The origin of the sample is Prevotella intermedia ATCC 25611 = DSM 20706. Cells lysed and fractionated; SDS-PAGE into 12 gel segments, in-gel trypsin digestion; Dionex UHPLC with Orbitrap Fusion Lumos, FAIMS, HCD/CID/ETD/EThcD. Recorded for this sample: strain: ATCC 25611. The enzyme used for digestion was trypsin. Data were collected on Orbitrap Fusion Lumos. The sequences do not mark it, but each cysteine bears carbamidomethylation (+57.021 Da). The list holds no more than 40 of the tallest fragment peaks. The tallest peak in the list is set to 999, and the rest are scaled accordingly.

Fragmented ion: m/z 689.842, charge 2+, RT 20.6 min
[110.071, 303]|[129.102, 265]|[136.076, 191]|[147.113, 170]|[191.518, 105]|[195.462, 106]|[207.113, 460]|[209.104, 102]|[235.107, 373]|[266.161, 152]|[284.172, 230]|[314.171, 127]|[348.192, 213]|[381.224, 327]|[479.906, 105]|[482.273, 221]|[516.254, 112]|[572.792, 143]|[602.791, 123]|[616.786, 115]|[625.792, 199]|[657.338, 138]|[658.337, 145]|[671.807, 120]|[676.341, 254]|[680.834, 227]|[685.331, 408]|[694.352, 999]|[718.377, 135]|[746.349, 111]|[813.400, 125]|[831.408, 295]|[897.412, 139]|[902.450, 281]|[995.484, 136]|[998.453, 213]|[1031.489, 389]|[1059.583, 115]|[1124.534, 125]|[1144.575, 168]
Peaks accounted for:
mz,ion
147.113,y1 +K
284.172,y2 +H
381.224,y3 +P
482.273,y4 +T
694.352,y6 +PD
831.408,y7 +H
902.450,y8 +A
1031.489,y9 +E
516.254,y9++
1144.575,y10 +L
572.792,y10++
235.107,b2 +AY
348.192,b3 +L
685.331,b6 +EAH
897.412,b8 +PD
998.453,b9 +T
616.786,b11++ +PH
129.102,y1-H2O
266.161,y2-H2O
676.341,y6-H2O
813.400,y7-H2O
207.113,a2
657.338,a6
680.834,parent-H2O++
209.104,AH internal
314.171,LEA internal
110.071,imm H
136.076,imm Y
Candidate peptides: {"AYLEAHPDTPHK": 0.99}
Mods: none
Elemental formula: C62H91N17O19
Calculated mass: 1377.6677 Da
Matched intensity: 82%
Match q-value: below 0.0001
Neutral mass: 1377.669 Da